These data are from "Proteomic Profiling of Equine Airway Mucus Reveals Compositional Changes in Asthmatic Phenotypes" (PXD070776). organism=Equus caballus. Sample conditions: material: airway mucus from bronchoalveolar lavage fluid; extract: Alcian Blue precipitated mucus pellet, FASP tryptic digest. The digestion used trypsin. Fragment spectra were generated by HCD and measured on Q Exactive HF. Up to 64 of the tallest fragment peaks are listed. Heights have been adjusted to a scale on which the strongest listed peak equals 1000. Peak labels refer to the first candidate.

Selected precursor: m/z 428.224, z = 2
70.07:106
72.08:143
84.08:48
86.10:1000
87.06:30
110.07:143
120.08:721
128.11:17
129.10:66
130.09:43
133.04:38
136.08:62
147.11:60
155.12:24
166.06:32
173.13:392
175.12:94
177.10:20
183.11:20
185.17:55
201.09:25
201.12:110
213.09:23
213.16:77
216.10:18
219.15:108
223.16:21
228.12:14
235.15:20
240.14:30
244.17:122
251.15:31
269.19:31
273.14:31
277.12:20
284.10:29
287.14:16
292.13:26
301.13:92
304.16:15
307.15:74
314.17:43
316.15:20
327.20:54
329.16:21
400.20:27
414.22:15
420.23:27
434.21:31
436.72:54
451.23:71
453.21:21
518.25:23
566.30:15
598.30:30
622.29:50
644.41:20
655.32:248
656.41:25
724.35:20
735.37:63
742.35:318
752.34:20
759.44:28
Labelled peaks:
mz,ion
86.10,imm. L/I
120.08,imm. F
173.13,a2
175.12,y1
183.11,b2-H2O
201.12,b2
240.14,b3-H2O
277.12,int. FE
287.14,y2-NH3
292.13,int. SGF
304.16,y2
434.21,y3-NH3
451.23,y3
598.30,y4
655.32,y5
724.35,y6-H2O
742.35,y6
Best match: LSGFFER (confidence 99%)
Elemental formula: C40H58N10O11
Monoisotopic mass: 854.4287 Da
Cleavages seen: 6 of 6
Protein match: Adhesion G protein-coupled receptor E5 (ADGRE5, F6T9B3)